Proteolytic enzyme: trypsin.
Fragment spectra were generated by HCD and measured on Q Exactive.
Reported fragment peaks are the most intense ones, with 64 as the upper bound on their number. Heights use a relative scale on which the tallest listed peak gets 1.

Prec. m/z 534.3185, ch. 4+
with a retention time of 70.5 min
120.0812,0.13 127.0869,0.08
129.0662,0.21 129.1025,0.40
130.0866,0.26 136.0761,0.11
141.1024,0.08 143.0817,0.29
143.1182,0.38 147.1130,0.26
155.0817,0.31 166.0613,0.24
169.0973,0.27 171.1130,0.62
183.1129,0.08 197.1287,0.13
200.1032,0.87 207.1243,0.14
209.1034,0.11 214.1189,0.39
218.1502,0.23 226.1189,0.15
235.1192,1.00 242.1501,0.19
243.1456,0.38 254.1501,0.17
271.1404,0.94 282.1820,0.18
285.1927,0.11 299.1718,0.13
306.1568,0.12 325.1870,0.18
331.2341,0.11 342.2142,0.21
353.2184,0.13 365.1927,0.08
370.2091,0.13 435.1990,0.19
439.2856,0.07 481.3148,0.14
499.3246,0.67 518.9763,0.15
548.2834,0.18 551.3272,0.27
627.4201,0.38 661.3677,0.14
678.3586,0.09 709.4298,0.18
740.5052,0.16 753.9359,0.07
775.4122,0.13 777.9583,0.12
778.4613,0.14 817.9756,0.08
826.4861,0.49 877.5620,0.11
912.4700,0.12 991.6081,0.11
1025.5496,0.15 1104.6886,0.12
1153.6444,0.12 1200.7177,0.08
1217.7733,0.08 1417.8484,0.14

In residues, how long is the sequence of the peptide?
It contains 21 residues.

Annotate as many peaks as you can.
147.1130 y1, 218.1502 y2, 331.2341 y3, 499.3246 y5, 627.4201 y6, 740.5052 y7, 877.5620 y8, 439.2856 y8++, 991.6081 y9, 1104.6886 y10, 1217.7733 y11, 1417.8484 y13, 709.4298 y13++, 777.9583 y14++, 518.9763 y14+++, 826.4861 y15++, 551.3272 y15+++, 171.1130 b2, 242.1501 b3, 129.1025 y1-H2O, 130.0866 y1-NH3, 817.9756 y15-NH3++, 143.1182 a2, 200.1032 internal-GAA, 214.1189 internal-AAA, 271.1404 internal-GAAA, 282.1820 internal-PAL, 306.1568 internal-PHA, 353.2184 internal-PALA, 365.1927 internal-LNH, 435.1990 internal-PHAE, 548.2834 internal-PHAEI, 661.3677 internal-PHAEIL, 778.4613 y14++ M+1

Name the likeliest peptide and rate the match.
IGAAAVPHAEILNHIKPALAK (prob. 0.99)

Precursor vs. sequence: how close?
Taking 534.3178 as the calculated m/z, the error equals +1.2 ppm.

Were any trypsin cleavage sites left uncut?
No.

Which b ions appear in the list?
b2 and b3.